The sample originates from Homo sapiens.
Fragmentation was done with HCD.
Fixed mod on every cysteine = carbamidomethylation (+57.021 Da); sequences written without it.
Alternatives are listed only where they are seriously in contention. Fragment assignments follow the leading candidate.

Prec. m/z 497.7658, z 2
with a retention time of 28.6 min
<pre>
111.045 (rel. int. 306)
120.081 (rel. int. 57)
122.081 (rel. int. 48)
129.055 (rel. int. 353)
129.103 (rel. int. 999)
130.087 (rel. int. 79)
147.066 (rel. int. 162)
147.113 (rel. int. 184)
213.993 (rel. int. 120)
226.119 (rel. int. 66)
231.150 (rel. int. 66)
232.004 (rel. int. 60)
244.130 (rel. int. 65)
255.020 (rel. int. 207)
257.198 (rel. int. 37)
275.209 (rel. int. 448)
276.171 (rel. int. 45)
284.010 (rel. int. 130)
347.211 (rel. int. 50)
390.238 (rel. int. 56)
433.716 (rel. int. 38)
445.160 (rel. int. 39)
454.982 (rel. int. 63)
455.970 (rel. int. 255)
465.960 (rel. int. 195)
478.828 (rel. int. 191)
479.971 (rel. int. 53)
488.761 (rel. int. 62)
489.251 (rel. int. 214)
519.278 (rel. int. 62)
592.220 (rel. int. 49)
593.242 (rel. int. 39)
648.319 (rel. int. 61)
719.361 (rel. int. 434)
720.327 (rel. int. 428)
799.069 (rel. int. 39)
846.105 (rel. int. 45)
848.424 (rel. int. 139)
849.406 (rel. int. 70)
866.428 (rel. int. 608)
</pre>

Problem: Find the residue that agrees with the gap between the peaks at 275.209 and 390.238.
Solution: Peak-to-peak difference 115.029; matches aspartate (D), residue mass 115.027.

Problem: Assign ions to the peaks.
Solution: 147.113: y1 | 275.209: y2 | 390.238: y3 | 519.278: y4 | 648.319: y5 | 719.361: y6 | 866.428: y7 | 433.716: y7^2 | 276.171: b2 | 347.211: b3 | 720.327: b6 | 848.424: b7 | 129.103: y1-H2O | 130.087: y1-NH3 | 257.198: y2-H2O | 849.406: y7-NH3 | 488.761: precursor-H2O^2 | 489.251: precursor-NH3^2 | 244.130: internal-DK | 445.160: internal-AEED | 120.081: F immonium

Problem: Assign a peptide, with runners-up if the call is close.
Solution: KFAEEDKK [confident]

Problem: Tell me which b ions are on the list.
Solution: b2, b3, b6 and b7.

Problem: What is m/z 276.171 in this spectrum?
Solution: The peak at m/z 276.171 comes from b2, that is, the first 2 residues (KF), charge 1+.